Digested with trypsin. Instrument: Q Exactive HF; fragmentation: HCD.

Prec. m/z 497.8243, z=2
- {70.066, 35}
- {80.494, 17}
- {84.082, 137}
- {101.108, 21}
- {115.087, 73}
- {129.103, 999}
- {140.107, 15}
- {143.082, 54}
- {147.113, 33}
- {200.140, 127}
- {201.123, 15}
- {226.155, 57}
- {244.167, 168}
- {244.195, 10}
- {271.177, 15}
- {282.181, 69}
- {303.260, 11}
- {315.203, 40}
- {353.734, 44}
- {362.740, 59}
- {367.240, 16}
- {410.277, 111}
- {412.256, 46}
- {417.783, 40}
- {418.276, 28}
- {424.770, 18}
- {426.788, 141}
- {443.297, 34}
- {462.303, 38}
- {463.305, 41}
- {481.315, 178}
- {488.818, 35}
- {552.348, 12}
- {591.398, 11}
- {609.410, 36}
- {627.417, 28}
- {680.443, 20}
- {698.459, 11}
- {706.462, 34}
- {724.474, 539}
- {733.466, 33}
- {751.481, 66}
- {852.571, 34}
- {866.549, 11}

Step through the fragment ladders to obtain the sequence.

Charge 2+ and m/z 497.8243 put the neutral mass of the precursor at 993.634 Da.

y fragments, read from the C-terminus, starting with one water and one proton (19.018):
y1 147.113: +128.095 = K
y2 244.167: +97.054 = P
y3 315.203: +71.036 = A
y4 443.297: +128.094 = K
y 627.417: +184.120 = possibly A + L/I (order not shown)
y 724.474: +97.057 = P
y 852.571: +128.097 = K
Spacing between the final y ion and MH+: 142.07 = perhaps A + A

b ions read from the N-terminal end; the starting point is a proton (1.007):
b2 143.082: +142.075 = perhaps A + A
b3 271.177: +128.095 = K
b 552.348: +281.171 = residues left unassigned
b 680.443: +128.095 = K
b 751.481: +71.038 = A
The gap from the last b ion to the whole peptide (MH+, less water) is 225.15, which corresponds to possibly K + P (order not shown)

Sequence with mass gaps: [142.075]KP[184.120]KAPK.

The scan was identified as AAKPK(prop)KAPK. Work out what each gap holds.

142.075 = AA (calculated 142.074)
184.120 = K(prop) (calculated 184.121)
The whole peptide comes to 993.634 Da, against 993.634 measured.

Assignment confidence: 90%
Identified fragments: imm P = 70.066 | imm K-NH3 = 84.082 | imm K = 101.108 | a2 = 115.087 | y1-H2O = 129.103 | b2 = 143.082 | y1 = 147.113 | internal AK = 200.140 | y2-H2O = 226.155 | y2 = 244.167 | b3 = 271.177 | internal PK(prop) = 282.181 | y3 = 315.203 | y6++ = 362.740 | b7-H2O++ = 367.240 | internal KPK(prop) = 410.277 | y7-NH3++ = 418.276 | b8++ = 424.770 | y7++ = 426.788 | y4 = 443.297 | y8++ = 462.303 | internal AKPK(prop) = 481.315 | precursor-H2O++ = 488.818 | b5 = 552.348 | y5 = 627.417 | b6 = 680.443 | y6 = 724.474 | b7-H2O = 733.466 | b7 = 751.481 | y7 = 852.571